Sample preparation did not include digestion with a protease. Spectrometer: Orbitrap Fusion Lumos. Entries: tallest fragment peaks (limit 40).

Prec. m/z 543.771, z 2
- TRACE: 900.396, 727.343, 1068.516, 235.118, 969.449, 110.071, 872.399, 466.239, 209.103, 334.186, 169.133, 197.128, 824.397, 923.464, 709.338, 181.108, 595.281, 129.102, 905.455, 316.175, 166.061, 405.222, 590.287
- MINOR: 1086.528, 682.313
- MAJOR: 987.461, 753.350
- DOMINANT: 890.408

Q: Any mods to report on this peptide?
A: Negative.

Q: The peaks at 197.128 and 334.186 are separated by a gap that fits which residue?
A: Peak-to-peak difference 137.058; matches histidine (H), residue mass 137.059.

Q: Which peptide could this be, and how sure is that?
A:
1. VPHASEQRY	99%

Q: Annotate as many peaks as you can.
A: 110.071 Imm-H | 169.133 a2 | 181.108 int(HA-CO) | 197.128 b2 | 209.103 int(HA) | 235.118 int(PH) | 316.175 b3-H2O | 334.186 b3 | 405.222 b4 | 466.239 y3 | 595.281 y4 | 682.313 y5 | 753.350 y6 | 872.399 y7-H2O | 890.408 y7 | 905.455 b8 | 969.449 y8-H2O | 987.461 y8 | 1086.528 precursor

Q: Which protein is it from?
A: NBAS subunit of NRZ tethering complex (NBAS, A2RRP1, Homo sapiens), residues 704 to 712.